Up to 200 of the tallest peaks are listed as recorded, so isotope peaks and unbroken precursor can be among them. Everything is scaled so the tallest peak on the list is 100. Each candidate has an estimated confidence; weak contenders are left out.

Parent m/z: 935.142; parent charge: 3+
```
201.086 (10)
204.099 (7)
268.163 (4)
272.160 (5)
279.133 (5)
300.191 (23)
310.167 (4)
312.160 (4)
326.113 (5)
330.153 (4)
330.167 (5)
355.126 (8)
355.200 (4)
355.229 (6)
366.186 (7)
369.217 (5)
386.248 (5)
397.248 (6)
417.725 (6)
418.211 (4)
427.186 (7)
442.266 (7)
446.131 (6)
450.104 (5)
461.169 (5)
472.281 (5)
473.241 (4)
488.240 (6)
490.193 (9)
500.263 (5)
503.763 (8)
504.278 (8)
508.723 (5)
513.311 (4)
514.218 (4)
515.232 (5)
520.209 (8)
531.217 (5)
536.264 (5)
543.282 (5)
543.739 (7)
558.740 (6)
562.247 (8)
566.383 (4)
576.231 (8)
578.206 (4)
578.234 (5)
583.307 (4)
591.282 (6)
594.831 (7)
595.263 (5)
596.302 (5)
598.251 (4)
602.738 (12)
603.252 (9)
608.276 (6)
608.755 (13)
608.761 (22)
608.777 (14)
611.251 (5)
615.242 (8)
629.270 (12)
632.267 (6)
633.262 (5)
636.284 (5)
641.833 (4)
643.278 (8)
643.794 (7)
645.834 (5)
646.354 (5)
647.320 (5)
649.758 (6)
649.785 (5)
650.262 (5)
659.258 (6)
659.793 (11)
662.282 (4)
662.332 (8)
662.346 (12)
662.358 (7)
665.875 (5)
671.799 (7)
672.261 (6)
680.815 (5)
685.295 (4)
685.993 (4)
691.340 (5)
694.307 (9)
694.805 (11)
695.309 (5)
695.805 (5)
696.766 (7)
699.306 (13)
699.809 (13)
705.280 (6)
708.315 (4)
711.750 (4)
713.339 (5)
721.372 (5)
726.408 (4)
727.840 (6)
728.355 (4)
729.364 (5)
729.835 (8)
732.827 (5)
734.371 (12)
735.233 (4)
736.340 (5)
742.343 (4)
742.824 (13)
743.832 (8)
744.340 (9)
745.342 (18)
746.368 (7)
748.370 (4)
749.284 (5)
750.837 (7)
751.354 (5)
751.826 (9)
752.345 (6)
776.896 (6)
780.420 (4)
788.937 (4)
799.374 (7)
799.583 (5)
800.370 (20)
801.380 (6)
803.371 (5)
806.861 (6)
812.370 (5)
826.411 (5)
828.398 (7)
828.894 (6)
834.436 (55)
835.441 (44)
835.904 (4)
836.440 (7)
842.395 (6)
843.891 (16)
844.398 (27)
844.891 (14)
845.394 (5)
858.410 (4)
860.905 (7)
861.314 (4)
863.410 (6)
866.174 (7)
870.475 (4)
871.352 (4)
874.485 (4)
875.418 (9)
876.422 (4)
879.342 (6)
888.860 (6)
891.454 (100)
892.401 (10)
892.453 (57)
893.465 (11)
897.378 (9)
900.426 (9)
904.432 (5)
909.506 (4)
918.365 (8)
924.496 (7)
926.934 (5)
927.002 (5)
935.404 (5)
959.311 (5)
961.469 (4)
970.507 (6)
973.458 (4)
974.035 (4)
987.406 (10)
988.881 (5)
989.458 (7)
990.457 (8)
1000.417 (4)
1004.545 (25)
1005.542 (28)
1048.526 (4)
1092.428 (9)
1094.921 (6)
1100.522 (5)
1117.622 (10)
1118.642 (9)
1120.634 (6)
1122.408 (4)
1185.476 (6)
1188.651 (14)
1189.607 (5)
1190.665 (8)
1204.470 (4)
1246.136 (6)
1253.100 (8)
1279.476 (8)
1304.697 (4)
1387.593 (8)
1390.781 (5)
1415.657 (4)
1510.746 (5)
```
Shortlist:
#1 TVVPADYENPEAESIALIGPNSFEIK (confidence 90%)
Calculated mass: 2802.3964 Da
Matched intensity: 28%
Bond coverage: 12 of 25
Organism: Acetivibrio thermocellus
Stretches of unproven order: T1-V3, A5-D6, P10-E13, S14-I15, P20-K26
Assignments: 268.163 is int. VPA, 272.160 is int. SIA, 300.191 is b3, 330.167 is int. ESI, 397.248 is b4, 417.725 is y7 2+, 576.231 is int. PADYE, 583.307 is b6, 594.831 is y11 2+, 728.355 is b7-H2O, 746.368 is b7, 834.436 is y7, 835.441 is y7 isotope, 836.440 is y7 2nd isotope, 875.418 is b8, 876.422 is b8 isotope, 891.454 is y8, 892.453 is y8 isotope, 989.458 is b9, 990.457 is b9 isotope, 1004.545 is y9, 1005.542 is y9 isotope, 1117.622 is y10, 1188.651 is y11, 1415.657 is b13

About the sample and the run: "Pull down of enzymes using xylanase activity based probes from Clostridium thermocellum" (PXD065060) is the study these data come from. Origin (species): Acetivibrio thermocellus DSM 2360. Peptides were generated by digestion with trypsin. Instrument used: timsTOF HT.